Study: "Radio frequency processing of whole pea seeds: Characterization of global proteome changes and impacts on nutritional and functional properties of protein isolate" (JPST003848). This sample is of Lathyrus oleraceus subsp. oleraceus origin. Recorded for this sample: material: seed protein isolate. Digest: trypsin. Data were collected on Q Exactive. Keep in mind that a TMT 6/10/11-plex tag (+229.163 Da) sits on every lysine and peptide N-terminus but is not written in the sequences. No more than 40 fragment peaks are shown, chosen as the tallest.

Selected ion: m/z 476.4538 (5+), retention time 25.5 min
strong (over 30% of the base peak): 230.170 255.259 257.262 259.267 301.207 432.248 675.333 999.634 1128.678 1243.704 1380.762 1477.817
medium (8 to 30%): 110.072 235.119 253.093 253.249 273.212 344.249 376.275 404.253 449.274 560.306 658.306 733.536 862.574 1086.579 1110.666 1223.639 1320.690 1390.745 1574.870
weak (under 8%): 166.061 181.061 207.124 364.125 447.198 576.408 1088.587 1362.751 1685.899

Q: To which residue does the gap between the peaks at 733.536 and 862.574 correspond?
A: The spacing comes out at 129.038. That corresponds to glutamate (E), residue mass 129.043.

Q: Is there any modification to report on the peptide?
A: No.

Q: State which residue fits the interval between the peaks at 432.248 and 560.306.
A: They sit 128.058 apart, and that matches glutamine (Q) (residue mass 128.059).

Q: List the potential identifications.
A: AMQDEPPHDEHEKK, 0.99

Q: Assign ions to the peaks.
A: {"110.072": "immonium H", "207.124": "int(PH-CO)", "230.170": "whole tag", "235.119": "int(PH)", "253.093": "int(HD)", "273.212": "a1+", "301.207": "b1+", "376.275": "y1+", "404.253": "a2+", "432.248": "b2+", "447.198": "int(PPHD)", "560.306": "b3+", "658.306": "b4-NH3+", "675.333": "b4+", "733.536": "y2+", "862.574": "y3+", "999.634": "y4+", "1110.666": "y5-H2O+", "1128.678": "y5+", "1243.704": "y6+", "1362.751": "y7-H2O+", "1380.762": "y7+", "1477.817": "y8+", "1574.870": "y9+", "1685.899": "y10-H2O+"}

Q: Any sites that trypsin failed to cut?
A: Yes, 1: after K13.

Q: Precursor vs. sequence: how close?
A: From the calculated m/z, 476.4534, an error of +0.9 ppm follows.

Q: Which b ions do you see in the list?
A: b1, b2, b3 and b4.

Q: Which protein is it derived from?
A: Low-temperature-induced 65 kDa protein (KIW84_012911, A0A9D5BIT4, Pisum sativum), residues 5 to 18.